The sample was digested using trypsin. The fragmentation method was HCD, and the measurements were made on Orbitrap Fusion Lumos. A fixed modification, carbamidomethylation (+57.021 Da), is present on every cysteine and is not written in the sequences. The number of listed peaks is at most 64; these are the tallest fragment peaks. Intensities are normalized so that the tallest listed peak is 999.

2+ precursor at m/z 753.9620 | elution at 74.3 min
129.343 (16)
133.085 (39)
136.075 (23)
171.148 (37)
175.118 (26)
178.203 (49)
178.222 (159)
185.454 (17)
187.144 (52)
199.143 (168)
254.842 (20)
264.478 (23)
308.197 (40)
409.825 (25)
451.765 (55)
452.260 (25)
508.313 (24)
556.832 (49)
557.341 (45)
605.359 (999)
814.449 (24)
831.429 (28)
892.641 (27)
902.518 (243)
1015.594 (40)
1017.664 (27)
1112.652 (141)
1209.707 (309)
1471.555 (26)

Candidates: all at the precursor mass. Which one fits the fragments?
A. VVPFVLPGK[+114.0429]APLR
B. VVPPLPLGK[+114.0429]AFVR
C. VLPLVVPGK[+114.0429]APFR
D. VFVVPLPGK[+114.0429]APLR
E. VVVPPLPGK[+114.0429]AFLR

Answer: E, VVVPPLPGK[+114.0429]AFLR.

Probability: 0.99
Matched peaks: 171.148 a2+, 175.118 y1+, 199.143 b2+, 308.197 internal PPL, 451.765 y7++, 556.832 y9++, 605.359 y10++, 902.518 y7+, 1015.594 y8+, 1112.652 y9+, 1209.707 y10+